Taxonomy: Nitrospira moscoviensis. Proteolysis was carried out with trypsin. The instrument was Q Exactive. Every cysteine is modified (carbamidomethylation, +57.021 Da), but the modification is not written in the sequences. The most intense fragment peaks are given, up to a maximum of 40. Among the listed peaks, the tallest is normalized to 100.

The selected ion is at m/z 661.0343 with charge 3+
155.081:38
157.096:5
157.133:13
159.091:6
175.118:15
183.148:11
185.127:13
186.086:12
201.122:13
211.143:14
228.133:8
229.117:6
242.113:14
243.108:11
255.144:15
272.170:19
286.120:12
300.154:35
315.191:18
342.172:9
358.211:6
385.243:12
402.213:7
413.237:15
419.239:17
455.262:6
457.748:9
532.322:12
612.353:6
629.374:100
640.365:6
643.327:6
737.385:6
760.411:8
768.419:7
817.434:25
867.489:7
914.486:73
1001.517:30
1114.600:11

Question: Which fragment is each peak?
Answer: y1 (175.12), y2 (272.17), y3 (419.24), y4 (532.32), y5 (629.37), y5 2+ (315.19), y6 (760.41), y7 (817.43), y8 (914.49), y8 2+ (457.75), y9 (1001.52), y10 (1114.60), b2 (185.13), b3 (300.15), b4 (413.24), b6 (640.37), b8 (768.42), b9 (867.49), y2-NH3 (255.14), y3-NH3 (402.21), y5-NH3 (612.35), a2 (157.13), a4 (385.24), internal PG (155.08), internal GV (157.10), internal PL-CO (183.15), internal NA (186.09), internal LS (201.12), internal PL (211.14), internal IN (228.13), internal DL (229.12), internal SPG (242.11), internal NAG (243.11), internal PGM (286.12), internal PLF (358.21), internal PLFP (455.26), internal PGMPLF (643.33)

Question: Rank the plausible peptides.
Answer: LADLINAGVLSPGMPLFPR (99%)

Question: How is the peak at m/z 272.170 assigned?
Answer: Peak at m/z 272.170, assigned y2: the last 2 residues (PR), charge 1+.

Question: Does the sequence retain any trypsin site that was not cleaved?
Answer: No site was missed.

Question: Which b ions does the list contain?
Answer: b2, b3, b4, b6, b8 and b9.